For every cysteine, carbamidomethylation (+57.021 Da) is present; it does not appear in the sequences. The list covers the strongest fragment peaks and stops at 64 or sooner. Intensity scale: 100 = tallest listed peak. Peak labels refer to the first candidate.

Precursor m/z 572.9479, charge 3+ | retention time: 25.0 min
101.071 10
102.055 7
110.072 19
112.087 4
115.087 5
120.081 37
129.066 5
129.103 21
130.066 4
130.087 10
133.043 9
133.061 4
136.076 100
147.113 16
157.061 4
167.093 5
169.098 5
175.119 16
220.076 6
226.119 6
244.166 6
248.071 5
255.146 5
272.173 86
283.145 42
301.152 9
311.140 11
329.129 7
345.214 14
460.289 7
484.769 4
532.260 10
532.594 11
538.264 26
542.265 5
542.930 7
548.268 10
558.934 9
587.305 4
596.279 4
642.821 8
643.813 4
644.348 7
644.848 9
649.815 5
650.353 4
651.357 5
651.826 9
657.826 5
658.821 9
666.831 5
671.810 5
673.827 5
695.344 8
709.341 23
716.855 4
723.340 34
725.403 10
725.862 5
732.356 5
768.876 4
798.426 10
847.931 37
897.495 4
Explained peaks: 175.12 -> y1 +R, 272.17 -> y2 +P, 725.40 -> y7, 484.77 -> y9²⁺ +SR, 311.14 -> b2 +YF, 658.82 -> b12²⁺, 723.34 -> b13²⁺ +E, 255.15 -> y2-NH3, 695.34 -> y13-NH3²⁺, 768.88 -> y14-NH3²⁺, 649.82 -> b12-H2O²⁺, 283.15 -> a2, 102.06 -> imm. E, 112.09 -> imm. R-NH3, 120.08 -> imm. F, 136.08 -> imm. Y
Sequences that fit:
#1 YFETSVSRPGLGEPR + a sodium ion in place of a proton (+21.982 Da) (site open) (confidence 40%)
Neutral mass: 1715.822 Da

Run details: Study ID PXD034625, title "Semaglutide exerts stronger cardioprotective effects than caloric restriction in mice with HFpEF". The material is from Mus musculus. Recorded for this sample: material: blood plasma. Proteins were subjected to digestion with trypsin. Fragmentation used: HCD.